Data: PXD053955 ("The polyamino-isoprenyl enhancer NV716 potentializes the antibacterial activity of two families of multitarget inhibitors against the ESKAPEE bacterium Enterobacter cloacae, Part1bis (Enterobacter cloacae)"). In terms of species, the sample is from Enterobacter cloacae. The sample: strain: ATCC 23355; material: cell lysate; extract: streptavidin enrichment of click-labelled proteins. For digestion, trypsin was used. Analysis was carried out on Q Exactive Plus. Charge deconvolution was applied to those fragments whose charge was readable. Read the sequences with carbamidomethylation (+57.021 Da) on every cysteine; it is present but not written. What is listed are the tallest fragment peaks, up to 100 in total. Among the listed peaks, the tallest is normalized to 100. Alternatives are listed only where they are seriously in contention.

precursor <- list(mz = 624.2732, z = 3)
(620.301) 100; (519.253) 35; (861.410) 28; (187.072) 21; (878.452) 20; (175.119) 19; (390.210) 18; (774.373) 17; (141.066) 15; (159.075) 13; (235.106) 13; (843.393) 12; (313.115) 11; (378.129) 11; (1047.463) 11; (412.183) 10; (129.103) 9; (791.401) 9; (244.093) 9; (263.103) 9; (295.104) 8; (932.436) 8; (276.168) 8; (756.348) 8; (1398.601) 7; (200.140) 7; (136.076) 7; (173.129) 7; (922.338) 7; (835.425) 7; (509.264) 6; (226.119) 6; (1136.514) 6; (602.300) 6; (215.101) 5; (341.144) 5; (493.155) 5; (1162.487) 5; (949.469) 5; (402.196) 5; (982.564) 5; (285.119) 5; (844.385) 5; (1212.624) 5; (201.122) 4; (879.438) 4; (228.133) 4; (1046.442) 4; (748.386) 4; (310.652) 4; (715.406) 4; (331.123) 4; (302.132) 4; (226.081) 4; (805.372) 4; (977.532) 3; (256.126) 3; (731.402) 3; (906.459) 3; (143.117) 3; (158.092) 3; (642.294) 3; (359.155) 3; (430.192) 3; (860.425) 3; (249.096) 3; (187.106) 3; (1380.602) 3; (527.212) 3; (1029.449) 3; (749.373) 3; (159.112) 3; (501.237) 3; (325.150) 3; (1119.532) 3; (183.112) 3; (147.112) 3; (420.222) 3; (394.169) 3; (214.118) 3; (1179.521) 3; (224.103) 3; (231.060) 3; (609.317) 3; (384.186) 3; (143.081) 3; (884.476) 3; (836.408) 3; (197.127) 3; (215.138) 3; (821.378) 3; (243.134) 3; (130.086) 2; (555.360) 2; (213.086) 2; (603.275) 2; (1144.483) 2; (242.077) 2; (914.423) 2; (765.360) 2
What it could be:
* ADGSVDFDDASK(carb)TENTR | high, 90%
Matched intensity: 61%; Protein match: Phosphoenolpyruvate carboxykinase (ATP) (pckA, A0A7H8UF46); Protein positions: 316-332; Taxon: Enterobacter cloacae; Measured neutral mass: 1869.798 Da; Order not fixed by the main ion series: A1-D2, D6-F7, A10-S11
Fragment assignments: 620.301 (y5) | 519.253 (y4) | 861.410 (y7-NH3) | 187.072 (b2) | 175.119 (y1) | 390.210 (y3) | 774.373 (y6-NH3) | 159.075 (a2) | 235.106 (int. DF-CO) | 313.115 (b4-H2O) | 378.129 (int. DFD) | 1047.463 (y9-NH3) | 412.183 (b5-H2O) | 791.401 (y6) | 244.093 (b3) | 263.103 (int. DF) | 932.436 (y8-NH3) | 276.168 (y2) | 922.338 (b9) | 215.101 (int. VD) | 493.155 (int. DFDD) | 1162.487 (y10-NH3) | 949.469 (y8) | 402.196 (a5) | 310.652 (y5 2+) | 331.123 (b4) | 302.132 (int. SVD) | 226.081 (b3-H2O) | 158.092 (y1-NH3) | 359.155 (int. DGSV) | 430.192 (b5) | 860.425 (y7-H2O) | 187.106 (int. SV) | 527.212 (b6-H2O) | 159.112 (int. SV-CO) | 501.237 (y4-H2O) | 1179.521 (y10) | 231.060 (int. DD) | 603.275 (y5-NH3)